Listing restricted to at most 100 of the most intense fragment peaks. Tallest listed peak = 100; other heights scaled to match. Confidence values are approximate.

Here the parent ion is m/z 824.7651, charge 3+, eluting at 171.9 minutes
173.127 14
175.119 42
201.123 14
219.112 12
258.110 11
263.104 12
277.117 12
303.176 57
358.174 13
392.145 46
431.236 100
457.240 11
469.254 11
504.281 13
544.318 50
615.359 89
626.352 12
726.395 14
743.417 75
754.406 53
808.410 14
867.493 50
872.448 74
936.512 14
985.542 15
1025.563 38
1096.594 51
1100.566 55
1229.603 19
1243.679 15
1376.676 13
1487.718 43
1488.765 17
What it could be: {"[+42.0106]-KAEALAQISAAFEDLEQALQQR": "leaning, 75%"}
Observed mass: 2471.273 Da
Annotated peaks: y1 at 175.119, y2 at 303.176, y3 at 431.236, y4 at 544.318, y5 at 615.359, y6 at 743.417, y7 at 872.448, y8 at 985.542, y9 at 1100.566, y10 at 1229.603, y11 at 1376.676, b6 at 626.352, b7 at 754.406, b8 at 867.493, b10 at 1025.563, b11 at 1096.594, b12 at 1243.679, b14 at 1487.718, y6-NH3 at 726.395, b9-H2O at 936.512, b9-NH3++ at 469.254, b10-H2O++ at 504.281, internal IS-CO at 173.127, internal IS at 201.123, internal AF at 219.112, internal EQ at 258.110, internal FE at 277.117, internal FED at 392.145

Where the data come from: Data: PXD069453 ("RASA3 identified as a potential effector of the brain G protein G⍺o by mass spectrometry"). In terms of species, the sample is from Mus musculus. Sample details: material: whole brain lysate immunoprecipitate; treatment: control IgG IP; extract: gel plug in-gel tryptic digest. The peptides result from digestion with trypsin. The instrument in this experiment was Q Exactive Plus.